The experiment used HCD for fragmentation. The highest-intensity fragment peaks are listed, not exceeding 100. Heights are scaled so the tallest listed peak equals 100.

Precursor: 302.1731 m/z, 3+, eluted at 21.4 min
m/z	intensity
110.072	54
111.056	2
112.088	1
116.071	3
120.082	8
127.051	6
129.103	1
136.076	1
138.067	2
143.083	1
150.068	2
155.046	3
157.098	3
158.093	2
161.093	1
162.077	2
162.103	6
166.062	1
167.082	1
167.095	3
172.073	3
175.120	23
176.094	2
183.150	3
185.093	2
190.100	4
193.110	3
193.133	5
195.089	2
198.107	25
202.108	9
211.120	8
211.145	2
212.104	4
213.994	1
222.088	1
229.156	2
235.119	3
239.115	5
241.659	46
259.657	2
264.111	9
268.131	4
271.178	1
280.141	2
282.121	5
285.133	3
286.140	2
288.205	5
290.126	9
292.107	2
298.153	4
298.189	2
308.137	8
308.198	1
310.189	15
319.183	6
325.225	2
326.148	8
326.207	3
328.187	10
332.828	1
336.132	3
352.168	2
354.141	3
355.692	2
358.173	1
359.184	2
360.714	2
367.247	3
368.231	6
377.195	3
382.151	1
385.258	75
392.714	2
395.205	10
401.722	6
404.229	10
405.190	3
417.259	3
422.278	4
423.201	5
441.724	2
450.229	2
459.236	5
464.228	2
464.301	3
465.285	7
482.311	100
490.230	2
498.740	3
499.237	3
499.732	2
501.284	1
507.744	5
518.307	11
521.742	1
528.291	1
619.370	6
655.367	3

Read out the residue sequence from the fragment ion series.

The precursor m/z of 302.1731 at charge 3+ translates to a neutral mass of 903.497 Da.

y series | from C-terminus | start H2O + H+ (19.018):
y1 175.120: +156.102 = R
y2 288.205: +113.085 = L/I
y3 385.258: +97.053 = P
y4 482.311: +97.053 = P
y5 619.370: +137.059 = H
From the final y ion to the full peptide (MH+): 285.13 = maybe E + R, or V + W; order not shown

b ladder as read from the N-terminus, with a proton (1.007) as the base:
b2 185.093: +184.086 = maybe P + S; order not shown
b3 286.140: +101.047 = T
b4 423.201: +137.061 = H

Partial sequence: [gap 184.086]THPPLR. L stands for leucine or isoleucine, which have the same mass.

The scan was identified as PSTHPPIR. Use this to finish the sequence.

PS weighs 184.085, for the gap of 184.086.
Total: 903.493 Da calculated, 903.497 Da from the precursor.

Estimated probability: 0.99
Annotation: 110.072: H immonium | 112.088: R-NH3 immonium | 157.098: a2 | 158.093: y1-NH3 | 167.082: b2-H2O | 175.120: y1 | 183.150: int. PI-CO | 185.093: b2 | 193.133: y3(2+) | 211.120: int. TH-CO | 211.145: int. PI | 212.104: b4(2+) | 235.119: int. HP | 239.115: int. TH | 241.659: y4(2+) | 268.131: b3-H2O | 271.178: y2-NH3 | 286.140: b3 | 288.205: y2 | 308.137: int. STH-H2O | 308.198: int. PPI | 310.189: y5(2+) | 326.148: int. STH | 360.714: y6(2+) | 367.247: y3-H2O | 368.231: y3-NH3 | 385.258: y3 | 395.205: a4 | 404.229: y7(2+) | 405.190: b4-H2O | 423.201: b4 | 464.301: y4-H2O | 465.285: y4-NH3 | 482.311: y4 | 619.370: y5